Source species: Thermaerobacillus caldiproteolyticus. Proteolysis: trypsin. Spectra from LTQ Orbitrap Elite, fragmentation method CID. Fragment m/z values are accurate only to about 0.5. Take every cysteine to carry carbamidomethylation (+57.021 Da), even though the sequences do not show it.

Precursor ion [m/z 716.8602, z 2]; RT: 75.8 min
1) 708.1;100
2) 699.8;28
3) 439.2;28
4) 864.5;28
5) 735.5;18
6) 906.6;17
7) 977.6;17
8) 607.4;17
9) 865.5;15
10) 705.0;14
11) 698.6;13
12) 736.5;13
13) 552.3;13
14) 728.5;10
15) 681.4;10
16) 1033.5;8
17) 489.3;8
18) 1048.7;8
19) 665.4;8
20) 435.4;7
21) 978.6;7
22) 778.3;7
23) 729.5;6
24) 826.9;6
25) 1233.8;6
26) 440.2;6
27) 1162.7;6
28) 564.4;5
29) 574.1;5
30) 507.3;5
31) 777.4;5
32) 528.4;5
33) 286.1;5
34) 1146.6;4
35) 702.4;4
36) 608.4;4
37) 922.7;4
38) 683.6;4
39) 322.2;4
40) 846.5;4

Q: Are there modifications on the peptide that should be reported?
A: No, none to report.

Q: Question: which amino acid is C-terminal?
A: Residue: arginine (R).

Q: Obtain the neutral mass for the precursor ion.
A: Evaluating 2 × (m/z − 1.00728) gives 1431.706 Da.

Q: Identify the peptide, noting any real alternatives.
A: QAANALEQGDLFR
Match probability: 99%

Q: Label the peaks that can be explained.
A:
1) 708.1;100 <precursor-18(2+)>
2) 699.8;28 <?>
3) 439.2;28 <b5-17>
4) 864.5;28 <y7>
5) 735.5;18 <y6>
6) 906.6;17 <?>
7) 977.6;17 <y8>
8) 607.4;17 <y5>
9) 865.5;15 <?>
10) 705.0;14 <?>
11) 698.6;13 <b7>
12) 736.5;13 <?>
13) 552.3;13 <b6-17>
14) 728.5;10 <?>
15) 681.4;10 <b7-17>
16) 1033.5;8 <?>
17) 489.3;8 <y8(2+)>
18) 1048.7;8 <y9>
19) 665.4;8 <?>
20) 435.4;7 <y3>
21) 978.6;7 <y8 M+1>
22) 778.3;7 <?>
23) 729.5;6 <?>
24) 826.9;6 <?>
25) 1233.8;6 <y11>
26) 440.2;6 <b5-17 M+1>
27) 1162.7;6 <y10>
28) 564.4;5 <?>
29) 574.1;5 <?>
30) 507.3;5 <?>
31) 777.4;5 <?>
32) 528.4;5 <?>
33) 286.1;5 <?>
34) 1146.6;4 <?>
35) 702.4;4 <?>
36) 608.4;4 <y5 M+1>
37) 922.7;4 <?>
38) 683.6;4 <?>
39) 322.2;4 <y2>
40) 846.5;4 <y7-18>

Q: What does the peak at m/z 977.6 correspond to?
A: That's y8 at m/z 977.6, in other words the last 8 residues (LEQGDLFR), charge 1+.

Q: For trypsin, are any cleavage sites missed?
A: Count: 0.